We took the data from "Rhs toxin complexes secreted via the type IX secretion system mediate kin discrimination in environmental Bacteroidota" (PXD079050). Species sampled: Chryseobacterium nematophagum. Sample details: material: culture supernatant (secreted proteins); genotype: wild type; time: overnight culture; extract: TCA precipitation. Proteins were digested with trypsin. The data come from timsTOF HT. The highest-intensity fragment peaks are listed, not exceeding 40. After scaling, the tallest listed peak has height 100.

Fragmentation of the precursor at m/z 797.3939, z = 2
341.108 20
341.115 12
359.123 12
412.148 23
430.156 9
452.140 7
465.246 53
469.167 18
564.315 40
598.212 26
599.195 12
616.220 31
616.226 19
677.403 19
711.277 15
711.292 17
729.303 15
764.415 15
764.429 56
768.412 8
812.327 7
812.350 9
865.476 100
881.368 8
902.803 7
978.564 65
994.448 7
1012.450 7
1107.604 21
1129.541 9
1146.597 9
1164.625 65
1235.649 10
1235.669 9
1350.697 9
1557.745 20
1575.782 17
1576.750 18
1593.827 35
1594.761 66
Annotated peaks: 465.246 -> y4, 564.315 -> y5, 677.403 -> y6, 764.429 -> y7, 865.476 -> y8, 978.564 -> y9, 1107.604 -> y10, 1164.625 -> y11, 1235.669 -> y12, 1350.697 -> y13, 359.123 -> b3, 430.156 -> b4, 616.220 -> b6, 729.303 -> b7, 1129.541 -> b11, 341.108 -> b3-H2O, 412.148 -> b4-H2O, 469.167 -> b5-H2O, 598.212 -> b6-H2O, 599.195 -> b6-NH3, 711.292 -> b7-H2O, 812.350 -> b8-H2O, 1012.450 -> b10-H2O
Rank 1: ENDAGELTSLVGNFK
Estimated confidence: firm, 99%
Not ruled out: none found
Modified residues: none; Elemental formula: C68H108N18O26; Theoretical neutral mass: 1592.7682 Da; Explained intensity: 70%; Bonds covered: 10 of 14; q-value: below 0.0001; Protein match: RHS repeat-associated core domain-containing protein (D1632_05400, A0A3M7LE95); Order taken from the database: E1-N2, G12-K15